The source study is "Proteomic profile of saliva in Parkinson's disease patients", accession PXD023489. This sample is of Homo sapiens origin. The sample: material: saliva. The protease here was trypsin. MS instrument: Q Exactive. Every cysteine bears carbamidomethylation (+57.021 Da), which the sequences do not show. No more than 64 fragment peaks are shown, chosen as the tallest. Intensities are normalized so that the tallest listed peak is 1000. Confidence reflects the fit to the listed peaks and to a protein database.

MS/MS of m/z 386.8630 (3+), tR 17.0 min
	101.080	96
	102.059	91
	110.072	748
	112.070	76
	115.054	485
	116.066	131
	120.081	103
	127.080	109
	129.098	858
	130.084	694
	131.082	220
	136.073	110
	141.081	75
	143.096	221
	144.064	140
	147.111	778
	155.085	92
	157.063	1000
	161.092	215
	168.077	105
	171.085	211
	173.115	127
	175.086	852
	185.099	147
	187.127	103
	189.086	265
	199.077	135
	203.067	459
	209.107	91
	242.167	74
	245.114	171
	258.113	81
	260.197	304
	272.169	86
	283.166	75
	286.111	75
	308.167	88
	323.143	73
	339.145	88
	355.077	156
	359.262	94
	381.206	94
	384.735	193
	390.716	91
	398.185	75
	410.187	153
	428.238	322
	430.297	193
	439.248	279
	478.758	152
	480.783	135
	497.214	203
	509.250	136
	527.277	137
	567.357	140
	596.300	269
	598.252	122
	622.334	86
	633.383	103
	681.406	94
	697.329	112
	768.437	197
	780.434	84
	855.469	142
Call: SDTSSNHAVLK
Chance of being right: 99%
PTMs: none | Formula: C47H79N15O19 | Theoretical neutral mass: 1157.5677 Da | Explained intensity: 28% | Bonds covered: 9 of 10 | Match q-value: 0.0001 | Organism: Homo sapiens | Measured neutral mass: 1157.567 Da | Order not shown by the fragments: S1-D2
Ions assigned: 147.111: y1 | 260.197: y2 | 359.262: y3 | 430.297: y4 | 567.357: y5 | 681.406: y6 | 768.437: y7 | 855.469: y8 | 428.238: y8++ | 478.758: y9++ | 203.067: b2 | 527.277: y10-H2O++ | 323.143: internal NHA | 110.072: imm(H)